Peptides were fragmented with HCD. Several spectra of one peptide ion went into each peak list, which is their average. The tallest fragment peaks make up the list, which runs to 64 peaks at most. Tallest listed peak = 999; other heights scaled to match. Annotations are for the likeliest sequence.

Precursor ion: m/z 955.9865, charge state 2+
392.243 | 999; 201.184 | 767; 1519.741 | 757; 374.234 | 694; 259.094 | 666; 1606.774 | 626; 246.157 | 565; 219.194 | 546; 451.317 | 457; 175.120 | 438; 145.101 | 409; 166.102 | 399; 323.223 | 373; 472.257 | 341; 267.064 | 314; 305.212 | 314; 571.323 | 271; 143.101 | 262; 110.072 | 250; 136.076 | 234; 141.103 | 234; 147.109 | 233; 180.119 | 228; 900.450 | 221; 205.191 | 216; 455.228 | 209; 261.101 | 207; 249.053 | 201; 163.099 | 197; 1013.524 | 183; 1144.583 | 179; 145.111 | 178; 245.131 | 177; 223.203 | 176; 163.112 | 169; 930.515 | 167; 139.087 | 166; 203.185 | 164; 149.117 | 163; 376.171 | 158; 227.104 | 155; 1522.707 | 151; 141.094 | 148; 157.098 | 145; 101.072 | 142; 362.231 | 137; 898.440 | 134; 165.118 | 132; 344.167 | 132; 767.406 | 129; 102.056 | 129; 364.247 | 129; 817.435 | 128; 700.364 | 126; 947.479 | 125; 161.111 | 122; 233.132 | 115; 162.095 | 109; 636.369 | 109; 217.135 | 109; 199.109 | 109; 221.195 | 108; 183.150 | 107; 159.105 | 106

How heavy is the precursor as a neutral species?
1909.958 Da; that is (m/z − 1.00728) times 2.

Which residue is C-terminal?
Arginine, R.

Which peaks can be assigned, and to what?
175.120: y1, 246.157: y2, 472.257: y4, 571.323: y5, 700.364: y6, 900.450: y8, 1013.524: y9, 1144.583: y10, 1519.741: y13, 392.243: b1, 636.369: b3, 767.406: b4, 898.440: b5, 455.228: y4-17, 364.247: a1, 947.479: p-17(2+), 376.171: int. PFM, 102.056: imm E, 305.212: whole tag

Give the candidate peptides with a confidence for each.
{"(+304.21)-SPFMMLAEEVPEAR": 0.99}

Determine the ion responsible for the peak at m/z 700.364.
The ion y6 gives the peak at m/z 700.364; it corresponds to the last 6 residues (EVPEAR), charge 1+.

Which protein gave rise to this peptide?
CDP-diacylglycerol pyrophosphatase (cdh, P06282), residues 191 to 204.

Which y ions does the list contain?
y1, y2, y4, y5, y6, y8, y9, y10 and y13.